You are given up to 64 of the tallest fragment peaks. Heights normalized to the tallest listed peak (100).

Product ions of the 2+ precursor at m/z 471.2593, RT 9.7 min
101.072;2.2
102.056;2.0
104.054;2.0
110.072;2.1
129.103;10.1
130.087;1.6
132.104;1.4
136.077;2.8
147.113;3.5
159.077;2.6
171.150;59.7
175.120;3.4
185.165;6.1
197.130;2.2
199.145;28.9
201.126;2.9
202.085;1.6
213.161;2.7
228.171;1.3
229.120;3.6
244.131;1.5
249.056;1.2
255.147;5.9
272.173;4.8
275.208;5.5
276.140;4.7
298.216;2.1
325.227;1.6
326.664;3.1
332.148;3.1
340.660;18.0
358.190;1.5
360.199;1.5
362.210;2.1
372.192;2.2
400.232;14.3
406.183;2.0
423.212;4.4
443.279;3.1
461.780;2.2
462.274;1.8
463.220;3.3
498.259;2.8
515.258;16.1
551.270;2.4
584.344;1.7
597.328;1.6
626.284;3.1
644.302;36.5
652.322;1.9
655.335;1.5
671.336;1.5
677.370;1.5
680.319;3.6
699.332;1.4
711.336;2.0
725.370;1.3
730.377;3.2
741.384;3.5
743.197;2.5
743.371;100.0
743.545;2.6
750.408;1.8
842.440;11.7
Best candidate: VVVEDQPR - confident
Molecular formula: C40H68N12O14 | Monoisotopic mass: 940.4978 Da | Precursor mass error: +6.6 ppm | Bond coverage: 7 of 7
Fragment annotation:
101.072;2.2 "imm Q"
102.056;2.0 "imm E"
104.054;2.0 "none"
110.072;2.1 "none"
129.103;10.1 "none"
130.087;1.6 "none"
132.104;1.4 "none"
136.077;2.8 "none"
147.113;3.5 "none"
159.077;2.6 "none"
171.150;59.7 "a2"
175.120;3.4 "y1"
185.165;6.1 "none"
197.130;2.2 "none"
199.145;28.9 "b2"
201.126;2.9 "VE-CO internal"
202.085;1.6 "none"
213.161;2.7 "none"
228.171;1.3 "none"
229.120;3.6 "VE internal"
244.131;1.5 "none"
249.056;1.2 "none"
255.147;5.9 "y2-NH3"
272.173;4.8 "y2"
275.208;5.5 "none"
276.140;4.7 "none"
298.216;2.1 "b3"
325.227;1.6 "none"
326.664;3.1 "none"
332.148;3.1 "none"
340.660;18.0 "none"
358.190;1.5 "none"
360.199;1.5 "none"
362.210;2.1 "none"
372.192;2.2 "y6 2+"
400.232;14.3 "y3"
406.183;2.0 "none"
423.212;4.4 "none"
443.279;3.1 "none"
461.780;2.2 "none"
462.274;1.8 "none"
463.220;3.3 "none"
498.259;2.8 "none"
515.258;16.1 "y4"
551.270;2.4 "none"
584.344;1.7 "none"
597.328;1.6 "none"
626.284;3.1 "none"
644.302;36.5 "y5"
652.322;1.9 "none"
655.335;1.5 "none"
671.336;1.5 "none"
677.370;1.5 "none"
680.319;3.6 "none"
699.332;1.4 "none"
711.336;2.0 "none"
725.370;1.3 "none"
730.377;3.2 "none"
741.384;3.5 "none"
743.197;2.5 "none"
743.371;100.0 "y6"
743.545;2.6 "none"
750.408;1.8 "none"
842.440;11.7 "y7"

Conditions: The biological material was derived from Desulfofundulus sp. TPOSR. Sample details: strain: TPOSR (DSM 110707); genome: GCF_011393055.1; material: cells; time: mid-exponential phase. Digestion: trypsin. Fragmentation by HCD; spectra measured on Orbitrap Exploris 480.